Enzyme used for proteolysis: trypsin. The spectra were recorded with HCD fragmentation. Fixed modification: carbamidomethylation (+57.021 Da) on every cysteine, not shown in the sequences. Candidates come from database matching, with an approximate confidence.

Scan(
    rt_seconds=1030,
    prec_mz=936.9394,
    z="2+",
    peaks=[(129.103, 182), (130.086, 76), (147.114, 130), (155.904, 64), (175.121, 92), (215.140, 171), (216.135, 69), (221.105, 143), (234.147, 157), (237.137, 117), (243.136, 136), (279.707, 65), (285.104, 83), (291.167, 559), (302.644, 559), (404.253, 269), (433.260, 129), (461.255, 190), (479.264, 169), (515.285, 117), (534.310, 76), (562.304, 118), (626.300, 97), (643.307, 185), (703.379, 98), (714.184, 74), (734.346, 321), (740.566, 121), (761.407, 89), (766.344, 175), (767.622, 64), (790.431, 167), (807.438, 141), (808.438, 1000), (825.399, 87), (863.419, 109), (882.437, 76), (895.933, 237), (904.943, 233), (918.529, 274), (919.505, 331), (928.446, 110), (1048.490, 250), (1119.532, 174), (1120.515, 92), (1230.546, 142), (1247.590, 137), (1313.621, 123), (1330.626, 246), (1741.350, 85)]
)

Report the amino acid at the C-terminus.
K, lysine.

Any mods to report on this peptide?
Yes. Modification list: oxidation on M5.

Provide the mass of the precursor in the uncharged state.
1871.864 Da [(m/z − 1.00728) × 2].

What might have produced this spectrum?
ELVHM[Oxidation]QAGQCGNQIGSK - 0.99

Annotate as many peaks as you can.
y1-H2O 129.103, y1-NH3 130.086, y1 147.114, a2 215.140, y2-H2O 216.135, y2 234.147, b2 243.136, y3 291.167, y4 404.253, b4-H2O 461.255, b4 479.264, y5-NH3 515.285, b5-CH4SO 562.304, b5 626.300, y7 703.379, y14-CH4SO^2+ 734.346, y14^2+ 766.344, b7 825.399, y8 863.419, precursor-CH4SO^2+ 904.943, y10 1048.490, y11 1119.532, y12 1247.590, y13-CH4SO 1330.626

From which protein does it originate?
Tubulin beta-3 chain (TUB-3, Q9NFZ5), residues 3 to 19.